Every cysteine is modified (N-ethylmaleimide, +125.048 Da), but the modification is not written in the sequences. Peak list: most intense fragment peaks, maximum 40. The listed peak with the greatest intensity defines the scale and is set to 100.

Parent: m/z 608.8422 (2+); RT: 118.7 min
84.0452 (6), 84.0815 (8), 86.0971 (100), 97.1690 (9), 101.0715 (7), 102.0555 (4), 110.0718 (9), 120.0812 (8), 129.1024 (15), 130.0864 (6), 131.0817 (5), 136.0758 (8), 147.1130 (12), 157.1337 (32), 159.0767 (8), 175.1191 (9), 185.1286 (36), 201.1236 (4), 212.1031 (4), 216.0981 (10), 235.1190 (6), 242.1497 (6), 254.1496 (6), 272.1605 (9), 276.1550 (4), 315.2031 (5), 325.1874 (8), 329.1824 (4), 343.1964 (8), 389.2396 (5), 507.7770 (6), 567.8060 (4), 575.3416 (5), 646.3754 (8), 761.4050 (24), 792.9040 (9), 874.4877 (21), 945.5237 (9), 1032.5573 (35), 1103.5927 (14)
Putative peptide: IASALDASVLEK
Probability correct: 99%
Next best: none close
Elemental formula: C53H93N13O19
Theoretical neutral mass: 1215.6711 Da
Precursor mass error: -1.0 ppm
Source protein: Protein hook (hook, Q24185)
Organism: Drosophila melanogaster
Neutral mass: 1215.670 Da
Order taken from the database: S8-V9
Annotation: 86.0971 (imm(L/I)), 185.1286 (b_2), 1032.5573 (y_10), 157.1337 (a_2), 761.4050 (y_7), 874.4877 (y_8), 129.1024 (y_1-H2O), 1103.5927 (y_11), 147.1130 (y_1), 272.1605 (b_3), 945.5237 (y_9), 84.0815 (imm(K-NH3)), 646.3754 (y_6), 343.1964 (b_4), 159.0767 (internal AS), 325.1874 (b_4-H2O), 254.1496 (b_3-H2O), 130.0864 (y_1-NH3), 84.0452 (imm(E-H2O)), 507.7770 (y_10-H2O(2+)), 389.2396 (y_3), 131.0817 (internal AS-CO), 575.3416 (y_5), 315.2031 (a_4), 276.1550 (y_2), 102.0555 (imm(E))

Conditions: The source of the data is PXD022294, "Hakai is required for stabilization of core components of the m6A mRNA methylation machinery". The origin of the sample is Drosophila melanogaster. The sample: strain: S2R+; material: cells; genotype: control knockdown (lacZ dsRNA). Enzymatic digestion was performed using trypsin. Run on Q Exactive Plus, fragmented with HCD.